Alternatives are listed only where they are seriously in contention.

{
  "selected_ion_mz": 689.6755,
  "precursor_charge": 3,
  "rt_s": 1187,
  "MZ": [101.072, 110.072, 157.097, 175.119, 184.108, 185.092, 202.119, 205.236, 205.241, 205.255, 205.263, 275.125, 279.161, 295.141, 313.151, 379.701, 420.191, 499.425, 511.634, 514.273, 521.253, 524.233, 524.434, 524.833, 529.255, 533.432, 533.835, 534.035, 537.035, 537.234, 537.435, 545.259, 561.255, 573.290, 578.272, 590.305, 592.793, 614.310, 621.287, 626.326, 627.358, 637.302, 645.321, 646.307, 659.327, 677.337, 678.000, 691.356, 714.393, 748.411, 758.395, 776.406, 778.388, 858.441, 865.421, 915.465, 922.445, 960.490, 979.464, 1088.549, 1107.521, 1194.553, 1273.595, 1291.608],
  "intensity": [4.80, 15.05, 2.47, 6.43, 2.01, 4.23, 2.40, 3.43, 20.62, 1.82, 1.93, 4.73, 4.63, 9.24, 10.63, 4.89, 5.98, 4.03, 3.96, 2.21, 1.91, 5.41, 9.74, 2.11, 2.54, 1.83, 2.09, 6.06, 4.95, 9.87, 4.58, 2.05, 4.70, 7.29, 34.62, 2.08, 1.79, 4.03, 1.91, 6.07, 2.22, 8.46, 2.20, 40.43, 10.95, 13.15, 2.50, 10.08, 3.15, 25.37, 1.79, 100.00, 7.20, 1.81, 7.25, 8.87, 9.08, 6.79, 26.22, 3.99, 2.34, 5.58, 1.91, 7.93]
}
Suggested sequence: RQGFTSVPSQGGSSLGM(+15.99)AQR
ID confidence: 0.99
Mods: oxidation on M17
Molecular formula: C84H139N29O30S
Calculated mass: 2065.9963 Da
Matched intensity: 75%
Backbone bonds with an ion: 13 of 19
Explained peaks:
101.072  Q immonium
157.097  int PS-CO
175.119  y1
185.092  int PS
295.141  int PSQ-H2O
313.151  int PSQ
379.701  b7-H2O(2+)
514.273  y5-CH4SO
521.253  y4
545.259  y11-H2O(2+)
573.290  b11(2+)
578.272  y5
590.305  b5
592.793  b12-H2O(2+)
614.310  y13-CH4SO(2+)
627.358  y6-CH4SO
637.302  y13-H2O(2+)
645.321  b13(2+)
646.307  y13(2+)
659.327  b6-H2O
677.337  b6
691.356  y6
714.393  y7-CH4SO
748.411  a7
758.395  b7-H2O
776.406  b7
778.388  y7
858.441  y9-CH4SO
865.421  y8
915.465  y10-CH4SO
922.445  y9
960.490  b9
979.464  y10
1088.549  b10
1107.521  y11
1194.553  y12
1273.595  y13-H2O
1291.608  y13

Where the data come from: Sample source (organism): Homo sapiens. The digesting enzyme was trypsin. Fragmented by HCD.